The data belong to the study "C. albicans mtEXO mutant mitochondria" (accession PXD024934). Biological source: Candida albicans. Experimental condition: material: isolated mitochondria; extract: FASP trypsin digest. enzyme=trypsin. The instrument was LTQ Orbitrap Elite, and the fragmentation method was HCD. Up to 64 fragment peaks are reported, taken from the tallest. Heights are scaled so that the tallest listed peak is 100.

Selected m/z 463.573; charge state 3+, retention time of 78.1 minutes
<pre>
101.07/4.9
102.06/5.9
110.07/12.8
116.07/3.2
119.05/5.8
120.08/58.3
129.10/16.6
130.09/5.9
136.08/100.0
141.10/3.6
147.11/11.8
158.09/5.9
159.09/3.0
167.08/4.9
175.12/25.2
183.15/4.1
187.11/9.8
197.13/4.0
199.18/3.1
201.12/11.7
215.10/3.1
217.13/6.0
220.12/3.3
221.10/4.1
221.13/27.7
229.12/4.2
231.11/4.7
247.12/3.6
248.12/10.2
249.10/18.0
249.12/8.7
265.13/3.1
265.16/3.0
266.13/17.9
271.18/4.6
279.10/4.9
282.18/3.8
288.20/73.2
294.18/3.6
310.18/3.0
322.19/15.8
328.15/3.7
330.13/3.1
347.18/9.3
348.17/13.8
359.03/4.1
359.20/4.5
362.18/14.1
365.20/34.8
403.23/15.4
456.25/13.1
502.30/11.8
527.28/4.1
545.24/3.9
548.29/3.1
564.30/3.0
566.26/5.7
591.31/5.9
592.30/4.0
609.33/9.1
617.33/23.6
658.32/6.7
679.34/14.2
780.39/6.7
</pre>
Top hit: QHVPFYDVDIR
Certainty: 99%
Modifications: none | Theoretical neutral mass: 1387.6884 Da | Bond coverage: 8 of 10 | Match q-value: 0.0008 | Protein match: Bifunctional protein GAL10 (GAL10, A0A1D8PCN0) | Organism: Candida albicans | Stretches of unproven order: Q1-H2, P4-F5
Ion assignments: y1 175.12, y2 288.20, y3 403.23, y4 502.30, y5 617.33, y6 780.39, b2 266.13, b3 365.20, y1-NH3 158.09, y2-NH3 271.18, b2-H2O 248.12, b2-NH3 249.10, b3-H2O 347.18, b3-NH3 348.17, b5-H2O 591.31, a1 101.07, internal-DV-CO 187.11, internal-VP 197.13, internal-DI-CO 201.12, internal-DV 215.10, internal-DI 229.12, internal-YD 279.10, H immonium 110.07, F immonium 120.08, Y immonium 136.08